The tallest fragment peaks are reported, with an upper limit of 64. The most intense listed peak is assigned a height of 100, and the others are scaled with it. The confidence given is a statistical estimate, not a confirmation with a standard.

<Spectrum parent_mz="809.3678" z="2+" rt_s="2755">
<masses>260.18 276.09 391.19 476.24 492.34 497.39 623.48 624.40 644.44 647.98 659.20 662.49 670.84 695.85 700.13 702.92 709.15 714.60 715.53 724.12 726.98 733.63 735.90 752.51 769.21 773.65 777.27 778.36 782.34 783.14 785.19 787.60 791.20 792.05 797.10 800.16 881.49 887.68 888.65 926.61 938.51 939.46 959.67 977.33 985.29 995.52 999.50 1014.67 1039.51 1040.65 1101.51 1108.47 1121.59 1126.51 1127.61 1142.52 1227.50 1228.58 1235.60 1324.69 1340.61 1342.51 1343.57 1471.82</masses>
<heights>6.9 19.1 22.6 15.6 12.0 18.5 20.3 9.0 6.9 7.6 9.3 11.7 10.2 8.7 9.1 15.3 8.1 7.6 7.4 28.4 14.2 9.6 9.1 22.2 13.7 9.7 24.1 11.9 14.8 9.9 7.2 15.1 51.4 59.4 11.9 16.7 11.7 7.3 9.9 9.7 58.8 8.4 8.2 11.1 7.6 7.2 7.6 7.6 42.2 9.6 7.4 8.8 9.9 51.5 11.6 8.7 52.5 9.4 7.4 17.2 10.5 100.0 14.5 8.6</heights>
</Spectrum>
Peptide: FQDTSTGEEFSELK [near certain, 99%]
Backbone bonds with an ion: 12 of 13; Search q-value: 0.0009; Residues whose order the peaks leave open: S11-E12
Fragment assignments: 260.18 is y2, 276.09 is b2, 391.19 is b3, 476.24 is y4, 492.34 is b4, 623.48 is y5, 624.40 is y5 isotope, 735.90 is y13++, 752.51 is y6, 881.49 is y7, 938.51 is y8, 939.46 is y8 isotope, 977.33 is b9-H2O, 995.52 is b9, 1039.51 is y9, 1040.65 is y9 isotope, 1108.47 is y10-H2O, 1126.51 is y10, 1127.61 is y10 isotope, 1142.52 is b10, 1227.50 is y11, 1228.58 is y11 isotope, 1324.69 is y12-H2O, 1340.61 is b12-H2O, 1342.51 is y12, 1343.57 is y12 isotope, 1471.82 is b13

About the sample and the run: Conditions of this sample: organism: groundwater microbial community; material: filtered groundwater biomass; setting: high-CO2 cold-water geyser groundwater; extract: SDS protein extract, in-gel tryptic digest. Digest: trypsin. Note that the data were acquired on LTQ Orbitrap Elite with CID fragmentation. Fragment tolerance: 0.5 m/z.